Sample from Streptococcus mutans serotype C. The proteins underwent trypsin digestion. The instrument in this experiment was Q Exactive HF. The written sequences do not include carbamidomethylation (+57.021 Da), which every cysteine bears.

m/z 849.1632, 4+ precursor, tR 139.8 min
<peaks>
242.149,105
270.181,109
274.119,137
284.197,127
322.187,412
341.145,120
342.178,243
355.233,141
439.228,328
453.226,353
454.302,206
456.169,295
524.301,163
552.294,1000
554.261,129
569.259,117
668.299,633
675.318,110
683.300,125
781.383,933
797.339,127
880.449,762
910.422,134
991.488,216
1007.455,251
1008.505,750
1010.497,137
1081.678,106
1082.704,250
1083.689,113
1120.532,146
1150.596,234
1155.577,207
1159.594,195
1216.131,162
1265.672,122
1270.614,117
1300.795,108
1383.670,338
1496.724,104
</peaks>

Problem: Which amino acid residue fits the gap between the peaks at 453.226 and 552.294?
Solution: The residue mass of valine (V) is 99.068, which matches the gap of 99.068.

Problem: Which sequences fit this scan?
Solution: {"AHLMVPQDDINNLYSWLNNFQVLNDTYR": "99%"}

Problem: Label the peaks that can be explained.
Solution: internal-SW 274.119, b3 322.187, internal-PQD 341.145, internal-INN 342.178, y3 439.228, b4 453.226, internal-PQDD 456.169, a5 524.301, b5 552.294, y4 554.261, y5 668.299, internal-PQDDIN 683.300, y6 781.383, y7 880.449, y8-NH3 991.488, b9 1007.455, y8 1008.505, b10 1120.532, y9 1155.577, y11 1383.670

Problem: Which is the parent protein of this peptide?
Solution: phosphoenolpyruvate carboxykinase (ATP) (IGS65_001645, A0AAX1K3W5), residues 137 to 164.

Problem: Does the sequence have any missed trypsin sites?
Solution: No site was missed.

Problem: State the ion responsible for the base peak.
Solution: m/z 552.294 is due to b5, that is, the first 5 residues (AHLMV), charge 1+.

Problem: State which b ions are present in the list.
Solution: b3, b4, b5, b9 and b10.